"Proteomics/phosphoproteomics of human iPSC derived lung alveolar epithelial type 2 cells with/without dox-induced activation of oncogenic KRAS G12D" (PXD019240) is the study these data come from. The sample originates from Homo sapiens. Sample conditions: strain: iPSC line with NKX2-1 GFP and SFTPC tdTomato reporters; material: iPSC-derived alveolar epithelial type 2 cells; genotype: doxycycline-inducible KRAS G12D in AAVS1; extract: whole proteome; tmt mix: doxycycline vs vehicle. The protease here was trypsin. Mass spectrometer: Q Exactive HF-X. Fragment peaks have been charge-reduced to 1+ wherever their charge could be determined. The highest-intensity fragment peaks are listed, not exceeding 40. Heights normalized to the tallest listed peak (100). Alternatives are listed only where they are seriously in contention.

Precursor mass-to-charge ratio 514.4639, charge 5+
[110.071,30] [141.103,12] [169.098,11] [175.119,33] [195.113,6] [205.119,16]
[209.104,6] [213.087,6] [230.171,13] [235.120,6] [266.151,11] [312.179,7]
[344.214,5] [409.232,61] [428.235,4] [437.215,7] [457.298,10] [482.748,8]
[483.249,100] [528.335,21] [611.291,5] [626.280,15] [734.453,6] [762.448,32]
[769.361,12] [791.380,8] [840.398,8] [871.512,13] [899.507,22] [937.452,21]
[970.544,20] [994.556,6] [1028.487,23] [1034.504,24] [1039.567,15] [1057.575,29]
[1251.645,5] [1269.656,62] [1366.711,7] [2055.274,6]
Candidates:
- [TMT6plex]-NLAPHHASPDPPAPPASASDPHR (confidence 0.99)
Chemical formula: C109[13C]4H171N34[15N]O34; Precursor mass error: -0.0 ppm; Share of listed intensity explained: 75%; Neutral mass: 2567.283 Da
Fragment ions: 110.071 = imm(H); 141.103 = AP-CO internal; 169.098 = AP internal; 175.119 = y1; 195.113 = PP internal; 205.119 = y3(2+); 209.104 = HA internal; 213.087 = PD internal; 230.171 = whole tag; 235.120 = PH internal; 266.151 = PPA internal; 312.179 = y2; 344.214 = b1; 409.232 = y3; 457.298 = b2; 528.335 = b3; 611.291 = y5; 734.453 = a5; 762.448 = b5; 769.361 = y7; 840.398 = y8; 871.512 = a6; 899.507 = b6; 937.452 = y9; 970.544 = b7; 1034.504 = y10; 1039.567 = b8-H2O; 1057.575 = b8; 1251.645 = b10-H2O; 1269.656 = b10; 1366.711 = b11